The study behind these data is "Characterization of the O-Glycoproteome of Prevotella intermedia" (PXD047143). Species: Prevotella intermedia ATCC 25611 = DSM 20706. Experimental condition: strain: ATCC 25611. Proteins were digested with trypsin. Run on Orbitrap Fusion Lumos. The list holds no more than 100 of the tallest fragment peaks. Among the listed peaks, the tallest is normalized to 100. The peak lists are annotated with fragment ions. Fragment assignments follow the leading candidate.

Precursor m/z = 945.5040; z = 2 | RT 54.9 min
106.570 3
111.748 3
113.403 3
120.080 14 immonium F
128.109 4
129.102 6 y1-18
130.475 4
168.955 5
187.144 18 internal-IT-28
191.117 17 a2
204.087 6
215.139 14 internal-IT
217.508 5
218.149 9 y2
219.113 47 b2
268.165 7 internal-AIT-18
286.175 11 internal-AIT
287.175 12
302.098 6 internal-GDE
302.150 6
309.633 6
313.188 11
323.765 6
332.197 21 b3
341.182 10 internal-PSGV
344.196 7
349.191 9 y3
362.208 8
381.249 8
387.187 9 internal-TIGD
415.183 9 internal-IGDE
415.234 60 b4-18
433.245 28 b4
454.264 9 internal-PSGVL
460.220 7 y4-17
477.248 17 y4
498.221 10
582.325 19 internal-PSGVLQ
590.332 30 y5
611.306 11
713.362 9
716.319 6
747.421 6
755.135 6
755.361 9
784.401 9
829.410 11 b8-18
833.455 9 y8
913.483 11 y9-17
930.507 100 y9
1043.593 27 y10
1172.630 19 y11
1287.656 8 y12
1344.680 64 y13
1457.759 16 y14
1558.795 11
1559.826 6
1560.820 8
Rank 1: FAITIGDELPSGVLQMAK
Assignment confidence: very high
Formula: C85H140N20O26S; Error: -1.8 ppm; Cleavages seen: 13 of 17; Source protein: DNA-directed RNA polymerase subunit beta (rpoB, A0A2D3LHQ5); Position in protein: 1017-1034; Species: Prevotella intermedia; Observed mass: 1888.993 Da